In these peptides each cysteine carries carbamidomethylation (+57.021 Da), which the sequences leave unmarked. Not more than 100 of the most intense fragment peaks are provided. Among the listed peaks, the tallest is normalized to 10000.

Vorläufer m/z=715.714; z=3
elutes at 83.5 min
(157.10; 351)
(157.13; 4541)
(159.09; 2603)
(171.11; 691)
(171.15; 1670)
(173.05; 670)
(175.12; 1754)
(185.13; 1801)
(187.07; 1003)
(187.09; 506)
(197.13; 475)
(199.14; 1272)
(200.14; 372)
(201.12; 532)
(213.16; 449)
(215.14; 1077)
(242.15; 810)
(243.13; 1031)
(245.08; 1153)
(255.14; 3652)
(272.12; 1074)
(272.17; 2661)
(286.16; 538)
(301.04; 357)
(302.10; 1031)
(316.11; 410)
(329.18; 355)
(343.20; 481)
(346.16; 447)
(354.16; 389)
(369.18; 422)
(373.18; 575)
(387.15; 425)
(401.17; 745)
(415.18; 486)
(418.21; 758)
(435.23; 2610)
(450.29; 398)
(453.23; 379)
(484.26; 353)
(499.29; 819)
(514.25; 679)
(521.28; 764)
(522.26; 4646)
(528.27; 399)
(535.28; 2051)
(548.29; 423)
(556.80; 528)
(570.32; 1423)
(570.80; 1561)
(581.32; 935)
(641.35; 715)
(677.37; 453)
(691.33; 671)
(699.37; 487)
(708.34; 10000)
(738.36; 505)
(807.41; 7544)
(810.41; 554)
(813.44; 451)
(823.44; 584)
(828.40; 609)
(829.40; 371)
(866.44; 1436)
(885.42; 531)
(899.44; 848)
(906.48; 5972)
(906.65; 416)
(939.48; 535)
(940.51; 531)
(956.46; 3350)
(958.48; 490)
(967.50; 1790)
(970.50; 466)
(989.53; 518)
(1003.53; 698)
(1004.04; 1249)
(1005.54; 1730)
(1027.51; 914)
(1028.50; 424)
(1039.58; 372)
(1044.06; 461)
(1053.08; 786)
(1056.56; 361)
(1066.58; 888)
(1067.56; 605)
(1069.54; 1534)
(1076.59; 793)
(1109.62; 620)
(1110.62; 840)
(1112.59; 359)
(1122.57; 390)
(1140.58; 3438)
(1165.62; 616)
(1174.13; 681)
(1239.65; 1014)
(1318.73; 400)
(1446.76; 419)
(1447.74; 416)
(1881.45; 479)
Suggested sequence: AIGEEAKEAGLAVVVWSYPR 99%
Share of listed intensity explained: 65%; Cleavages seen: 15 of 19; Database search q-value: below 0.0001; Protein match: fructose-bisphosphate aldolase (fbaB, A0A0K2GFX6); Order not shown by the fragments: A1-I2, E4-K7
Peaks accounted for:
y1: 175.12
y2: 272.17
y3: 435.23
y4: 522.26
y5: 708.34
y6: 807.41
y7: 906.48
y8: 1005.54
y9: 1076.59
y13: 1446.76
b2: 185.13
b3: 242.15
b7: 699.37
b8: 828.40
b9: 899.44
b10: 956.46
b11: 1069.54
b11²⁺: 535.28
b12: 1140.58
b12²⁺: 570.80
b13: 1239.65
y2-NH3: 255.14
y3-NH3: 418.21
y5-NH3²⁺: 346.16
b12-H2O: 1122.57
a2: 157.13
a12: 1112.59
internal IG: 171.11
internal VV-CO: 171.15
internal GE: 187.07
internal VV: 199.14
internal AK: 200.14
internal VW: 286.16
internal GEE: 316.11
internal EAK: 329.18
internal GEEA: 387.15
imm W: 159.09
Looks chimeric with: VGDEIEIVGLRPTQSTVVTGVEMFRK [z=4] - b2 157.10, b3 272.12, b4 401.17, y4 581.32, y7 866.44, y8 967.50

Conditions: Sample source (organism): Nitrospira moscoviensis. The sample: run type: fraction series; strain: M-1; genome: NZ_CP011801.1; material: cells; medium: NOB mineral salts medium with nitrite; setting: membrane bioreactor, steady state; extract: soluble protein fraction, high pH reversed-phase fractionated; fraction: high pH fraction 8. Digestion of the proteins employed trypsin. Instrument for these spectra: Q Exactive.